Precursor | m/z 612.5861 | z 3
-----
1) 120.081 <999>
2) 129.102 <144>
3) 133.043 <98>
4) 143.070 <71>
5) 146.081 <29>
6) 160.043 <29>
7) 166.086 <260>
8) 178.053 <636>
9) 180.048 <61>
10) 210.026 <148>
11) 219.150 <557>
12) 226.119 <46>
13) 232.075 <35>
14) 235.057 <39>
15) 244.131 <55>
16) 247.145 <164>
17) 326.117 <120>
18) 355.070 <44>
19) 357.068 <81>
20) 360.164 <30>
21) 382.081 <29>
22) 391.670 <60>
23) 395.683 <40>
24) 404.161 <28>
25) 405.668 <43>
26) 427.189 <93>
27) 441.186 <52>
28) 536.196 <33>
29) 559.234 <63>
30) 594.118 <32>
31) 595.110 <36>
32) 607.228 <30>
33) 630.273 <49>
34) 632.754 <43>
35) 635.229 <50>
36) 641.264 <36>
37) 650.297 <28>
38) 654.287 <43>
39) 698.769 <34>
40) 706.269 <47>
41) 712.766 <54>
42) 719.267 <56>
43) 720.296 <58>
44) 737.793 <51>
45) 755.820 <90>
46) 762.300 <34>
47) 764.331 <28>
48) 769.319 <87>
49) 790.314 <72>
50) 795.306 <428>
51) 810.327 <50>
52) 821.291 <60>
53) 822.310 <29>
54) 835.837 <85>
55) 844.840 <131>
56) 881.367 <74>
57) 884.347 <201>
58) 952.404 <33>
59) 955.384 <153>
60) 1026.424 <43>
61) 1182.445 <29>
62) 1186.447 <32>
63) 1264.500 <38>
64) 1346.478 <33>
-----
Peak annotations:
- y1, 166.086
- y2, 326.117
- y5, 654.287
- y6, 769.319
- y7, 884.347
- y8, 955.384
- y9, 1026.424
- y10, 1186.447
- y11, 1346.478
- y12++, 737.793
- y13++, 795.306
- y14++, 844.840
- b2, 247.145
- b5, 650.297
- b6, 810.327
- b6++, 405.668
- b7, 881.367
- b7++, 441.186
- b8, 952.404
- b12++, 720.296
- b13++, 755.820
- b14++, 835.837
- a2, 219.150
- internal C[Carbamidomethyl]A, 232.075
- internal DK, 244.131
- internal DKC[Carbamidomethyl], 404.161
- imm(F), 120.081
- imm(C(cam)), 133.043
Shortlist:
- FVDKC[Carbamidomethyl]C[Carbamidomethyl]AADDKEAC[Carbamidomethyl]F, probability 99%
Modifications: carbamidomethylation on C5, carbamidomethylation on C6 and carbamidomethylation on C14
Molecular formula: C76H114N20O27S3
Theoretical neutral mass: 1834.7324 Da
Error: +2.2 ppm
Intensity explained: 62%
Species: Bos taurus

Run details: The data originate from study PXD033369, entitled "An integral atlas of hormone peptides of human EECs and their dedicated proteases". The material is from Homo sapiens. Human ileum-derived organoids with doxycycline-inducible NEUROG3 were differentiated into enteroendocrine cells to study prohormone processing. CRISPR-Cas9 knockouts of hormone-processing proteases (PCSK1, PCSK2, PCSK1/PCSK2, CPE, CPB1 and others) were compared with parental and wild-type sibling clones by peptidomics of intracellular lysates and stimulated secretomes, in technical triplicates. Experimental condition: genotype: wild type. Data were acquired on peptides that had not been treated with a protease. Acquisition was done on Orbitrap Exploris 480.